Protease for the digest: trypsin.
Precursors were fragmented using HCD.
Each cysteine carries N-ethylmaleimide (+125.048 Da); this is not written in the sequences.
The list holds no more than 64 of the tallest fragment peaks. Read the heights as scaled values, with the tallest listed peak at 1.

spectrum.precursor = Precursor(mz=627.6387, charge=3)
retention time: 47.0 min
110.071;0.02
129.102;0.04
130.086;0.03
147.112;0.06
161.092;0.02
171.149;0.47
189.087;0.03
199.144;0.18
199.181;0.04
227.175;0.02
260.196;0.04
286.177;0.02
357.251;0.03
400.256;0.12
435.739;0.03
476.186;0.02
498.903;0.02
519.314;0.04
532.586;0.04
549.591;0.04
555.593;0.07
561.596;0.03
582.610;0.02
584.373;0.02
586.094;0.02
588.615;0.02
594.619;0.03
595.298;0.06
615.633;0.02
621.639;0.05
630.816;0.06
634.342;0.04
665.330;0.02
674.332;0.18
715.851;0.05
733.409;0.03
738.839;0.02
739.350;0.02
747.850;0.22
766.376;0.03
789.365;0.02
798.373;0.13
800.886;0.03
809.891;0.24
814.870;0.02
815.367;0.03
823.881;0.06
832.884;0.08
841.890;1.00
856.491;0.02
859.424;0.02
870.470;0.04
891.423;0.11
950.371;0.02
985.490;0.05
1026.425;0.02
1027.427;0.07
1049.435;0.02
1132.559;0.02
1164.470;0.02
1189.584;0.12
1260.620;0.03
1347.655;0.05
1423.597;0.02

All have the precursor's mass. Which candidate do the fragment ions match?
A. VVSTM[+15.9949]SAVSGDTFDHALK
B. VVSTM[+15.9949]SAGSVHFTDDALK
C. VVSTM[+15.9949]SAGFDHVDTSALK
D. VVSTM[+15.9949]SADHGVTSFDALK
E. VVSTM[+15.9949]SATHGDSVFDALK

(C)

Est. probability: 0.99
Explained peaks:
| m/z | ion |
|---|---|
| 110.071 | H immonium |
| 129.102 | y1-H2O |
| 130.086 | y1-NH3 |
| 147.112 | y1 |
| 161.092 | internal-ST-CO |
| 171.149 | a2 |
| 189.087 | internal-ST |
| 199.144 | b2 |
| 260.196 | y2 |
| 286.177 | b3 |
| 400.256 | y4-H2O |
| 435.739 | y8²⁺ |
| 519.314 | y5 |
| 532.586 | y15³⁺ |
| 561.596 | y16³⁺ |
| 594.619 | y17³⁺ |
| 595.298 | y11²⁺ |
| 621.639 | precursor-H2O³⁺ |
| 630.816 | y12²⁺ |
| 634.342 | y6 |
| 665.330 | y13-H2O²⁺ |
| 674.332 | y13²⁺ |
| 715.851 | y14-CH4SO²⁺ |
| 733.409 | y7 |
| 738.839 | y14-H2O²⁺ |
| 747.850 | y14²⁺ |
| 766.376 | y15-CH4SO²⁺ |
| 789.365 | y15-H2O²⁺ |
| 798.373 | y15²⁺ |
| 809.891 | y16-CH4SO²⁺ |
| 832.884 | y16-H2O²⁺ |
| 841.890 | y16²⁺ |
| 859.424 | y17-CH4SO²⁺ |
| 870.470 | y8 |
| 891.423 | y17²⁺ |
| 985.490 | y9 |
| 1132.559 | y10 |
| 1189.584 | y11 |
| 1260.620 | y12 |
| 1347.655 | y13 |